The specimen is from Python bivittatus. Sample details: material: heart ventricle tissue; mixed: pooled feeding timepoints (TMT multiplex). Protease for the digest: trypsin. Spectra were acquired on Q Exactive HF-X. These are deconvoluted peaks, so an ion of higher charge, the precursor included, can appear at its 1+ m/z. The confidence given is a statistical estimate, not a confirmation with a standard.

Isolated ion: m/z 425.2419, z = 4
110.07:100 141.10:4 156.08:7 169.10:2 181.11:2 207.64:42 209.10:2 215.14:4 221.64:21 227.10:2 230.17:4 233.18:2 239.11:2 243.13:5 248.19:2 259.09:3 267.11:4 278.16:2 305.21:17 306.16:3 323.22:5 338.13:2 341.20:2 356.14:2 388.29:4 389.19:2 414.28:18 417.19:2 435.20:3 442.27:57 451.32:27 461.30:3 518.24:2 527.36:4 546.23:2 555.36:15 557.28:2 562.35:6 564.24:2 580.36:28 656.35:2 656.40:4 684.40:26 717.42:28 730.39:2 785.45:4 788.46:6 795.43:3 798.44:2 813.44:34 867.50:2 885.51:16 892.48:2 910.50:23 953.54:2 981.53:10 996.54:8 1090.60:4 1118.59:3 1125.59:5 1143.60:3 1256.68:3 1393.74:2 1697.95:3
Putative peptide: [+304.2071]-HLEEPAHEK[+304.2071]
Conf.: 99%
Modified residues: a TMTpro tag on the N-terminus and a TMTpro tag on K9 | Mass error: -0.5 ppm | Explained intensity: 85% | Backbone bonds with an ion: 8 of 8 | Protein match: Apoptotic chromatin condensation inducer in the nucleus isoform X1 (ACIN1, A0A9F5N0A9) | Species: Python bivittatus | Precursor neutral mass: 1696.938 Da
Fragment assignments: 110.07 [H immonium]; 141.10 [PA-28 internal]; 169.10 [PA internal]; 181.11 [AH-28 internal]; 209.10 [AH internal]; 215.14 [LE-28 internal]; 221.64 [b1^2+]; 227.10 [EP internal]; 239.11 [HE-28 internal]; 243.13 [LE internal]; 259.09 [EE internal]; 267.11 [HE internal]; 305.21 [whole tag]; 306.16 [PAH internal]; 338.13 [EEP-18 internal]; 356.14 [EEP internal]; 414.28 [a1]; 435.20 [EPAH internal]; 442.27 [b1]; 451.32 [y1]; 527.36 [a2]; 555.36 [b2]; 562.35 [y2-18]; 580.36 [y2]; 656.40 [a3]; 684.40 [b3]; 717.42 [y3]; 785.45 [a4]; 788.46 [y4]; 795.43 [b4-18]; 813.44 [b4]; 867.50 [y5-18]; 885.51 [y5]; 892.48 [b5-18]; 910.50 [b5]; 953.54 [a6]; 981.53 [b6]; 996.54 [y6-18]; 1090.60 [a7]; 1118.59 [b7]; 1125.59 [y7-18]; 1143.60 [y7]; 1256.68 [y8]; 1697.95 [precursor]